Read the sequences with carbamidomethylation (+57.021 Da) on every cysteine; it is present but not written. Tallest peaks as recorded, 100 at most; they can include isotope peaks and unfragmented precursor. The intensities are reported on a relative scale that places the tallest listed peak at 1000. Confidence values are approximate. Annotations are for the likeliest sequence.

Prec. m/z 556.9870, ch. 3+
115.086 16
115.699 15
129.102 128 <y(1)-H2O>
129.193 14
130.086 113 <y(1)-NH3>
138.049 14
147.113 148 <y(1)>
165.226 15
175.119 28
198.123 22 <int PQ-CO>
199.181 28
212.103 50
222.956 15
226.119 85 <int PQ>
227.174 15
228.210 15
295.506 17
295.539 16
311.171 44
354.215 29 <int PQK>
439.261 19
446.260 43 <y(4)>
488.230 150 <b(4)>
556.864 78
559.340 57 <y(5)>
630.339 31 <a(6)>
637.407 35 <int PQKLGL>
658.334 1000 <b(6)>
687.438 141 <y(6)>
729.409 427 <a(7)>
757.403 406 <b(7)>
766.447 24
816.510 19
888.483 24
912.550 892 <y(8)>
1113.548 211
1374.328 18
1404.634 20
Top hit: RAMELGVPQKLGLEK - very strong, 99%
Modifications: none | Error: -0.1 ppm | Share of listed intensity explained: 84% | Bonds covered: 7 of 14 | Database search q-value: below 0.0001 | Source protein: Urease subunit alpha (ureC1, A0A060HK93) | Residues: 503-517 | Precursor neutral mass: 1667.939 Da | Order taken from the database: R1-E4, L5-G6, P8-Q9, G12-E14

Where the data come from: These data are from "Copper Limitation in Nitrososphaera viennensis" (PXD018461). Taxon: Nitrososphaera viennensis EN76. Sample conditions: strain: EN76; material: cells; treatment: copper limitation (TETA chelator); time: 13 days; extract: TRIzol protein extract. Digestion was done with trypsin. Spectrometer: Q Exactive Plus. Processing: isotope clusters collapsed and converted to charge 1; other peaks left as measured.